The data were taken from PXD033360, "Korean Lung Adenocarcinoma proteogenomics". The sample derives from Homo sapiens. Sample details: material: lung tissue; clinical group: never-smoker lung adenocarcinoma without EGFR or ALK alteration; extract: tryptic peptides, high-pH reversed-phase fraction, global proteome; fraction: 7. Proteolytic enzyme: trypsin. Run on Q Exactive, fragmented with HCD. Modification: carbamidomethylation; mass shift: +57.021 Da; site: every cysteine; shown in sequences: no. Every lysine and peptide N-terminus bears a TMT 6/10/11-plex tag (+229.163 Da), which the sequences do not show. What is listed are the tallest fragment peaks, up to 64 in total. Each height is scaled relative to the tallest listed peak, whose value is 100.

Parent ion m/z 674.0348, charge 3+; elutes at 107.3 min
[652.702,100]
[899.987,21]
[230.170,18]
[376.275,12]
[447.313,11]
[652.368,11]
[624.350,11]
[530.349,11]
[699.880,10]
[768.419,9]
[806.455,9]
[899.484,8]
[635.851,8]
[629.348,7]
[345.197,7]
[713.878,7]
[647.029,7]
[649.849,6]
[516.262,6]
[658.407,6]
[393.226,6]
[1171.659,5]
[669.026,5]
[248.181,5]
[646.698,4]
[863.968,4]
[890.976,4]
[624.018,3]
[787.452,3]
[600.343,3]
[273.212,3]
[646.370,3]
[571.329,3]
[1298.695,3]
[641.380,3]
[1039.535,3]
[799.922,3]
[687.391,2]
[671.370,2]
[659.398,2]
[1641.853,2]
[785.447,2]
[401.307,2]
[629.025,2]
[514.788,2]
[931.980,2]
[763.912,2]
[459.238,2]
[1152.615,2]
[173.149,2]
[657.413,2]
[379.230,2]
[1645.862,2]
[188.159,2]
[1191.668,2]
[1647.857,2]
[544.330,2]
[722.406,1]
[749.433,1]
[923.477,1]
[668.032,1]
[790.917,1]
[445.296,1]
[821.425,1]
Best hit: DNGIRPSSLEQM[Oxidation]AK, 99%
Modified residues: oxidation on M12; Monoisotopic mass: 2019.0825 Da; Error: +0.0 ppm; Explained intensity: 58%; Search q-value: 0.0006; Protein match: Trifunctional enzyme subunit beta, mitochondrial (HADHB, P55084); Position in protein: 278-291; Taxon: Homo sapiens
Labelled peaks:
m/z 230.170: cleaved tag
m/z 345.197: b1
m/z 376.275: y1
m/z 393.226: b5²⁺
m/z 447.313: y2
m/z 459.238: b2
m/z 516.262: b3
m/z 530.349: y3-CH4SO
m/z 629.348: b4
m/z 649.849: b10²⁺
m/z 652.702: prec-CH4SO³⁺
m/z 658.407: y4-CH4SO
m/z 668.032: prec-H2O³⁺
m/z 713.878: b11²⁺
m/z 722.406: y4
m/z 768.419: b5-NH3
m/z 785.447: b5
m/z 787.452: y5-CH4SO
m/z 1039.535: b8-NH3
m/z 1152.615: b9-NH3
m/z 1171.659: y9-CH4SO
m/z 1298.695: b10